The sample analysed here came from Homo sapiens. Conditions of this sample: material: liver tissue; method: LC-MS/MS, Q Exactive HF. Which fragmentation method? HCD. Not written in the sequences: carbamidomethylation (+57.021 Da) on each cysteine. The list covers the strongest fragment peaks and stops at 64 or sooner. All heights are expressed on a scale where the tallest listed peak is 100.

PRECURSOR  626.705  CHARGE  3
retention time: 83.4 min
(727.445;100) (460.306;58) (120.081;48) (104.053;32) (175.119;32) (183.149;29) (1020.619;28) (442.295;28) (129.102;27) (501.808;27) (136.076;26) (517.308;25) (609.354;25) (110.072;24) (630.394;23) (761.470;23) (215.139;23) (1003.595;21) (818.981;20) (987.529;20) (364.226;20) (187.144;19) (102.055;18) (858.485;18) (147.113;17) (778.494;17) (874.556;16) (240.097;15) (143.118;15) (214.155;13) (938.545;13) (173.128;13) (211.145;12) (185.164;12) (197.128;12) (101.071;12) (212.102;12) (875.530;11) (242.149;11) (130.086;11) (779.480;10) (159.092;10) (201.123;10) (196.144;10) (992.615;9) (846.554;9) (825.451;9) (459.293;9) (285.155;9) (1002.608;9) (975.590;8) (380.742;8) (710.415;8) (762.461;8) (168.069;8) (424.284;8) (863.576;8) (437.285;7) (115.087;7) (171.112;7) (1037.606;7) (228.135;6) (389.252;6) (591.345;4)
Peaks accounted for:
175.119 y1
389.252 y3
517.308 y4
630.394 y5
727.445 y6
364.226 y6 2+
858.485 y7
987.529 y8
818.981 y14 2+
875.530 y15 2+
242.149 b2
778.494 b7
1020.619 b9
710.415 y6-NH3
761.470 b7-NH3
380.742 b7-H2O 2+
874.556 b8-NH3
437.285 b8-H2O 2+
1002.608 b9-H2O
1003.595 b9-NH3
501.808 b9-H2O 2+
101.071 a1
214.155 a2
143.118 int(LG-CO)
171.112 int(LG)
183.149 int(PL-CO)
187.144 int(TL-CO)
197.128 int(TL-H2O)
211.145 int(PL)
215.139 int(TL)
102.055 immonium E
104.053 immonium M
Best match: QLLRPLGIEMPLQTLR (0.99)
Calculated monoisotopic mass: 1877.0921 Da | Bonds covered: 10 of 15 | Taxon: Homo sapiens | Precursor neutral mass: 1877.093 Da | Residues whose order the peaks leave open: L3-G7, T14-L15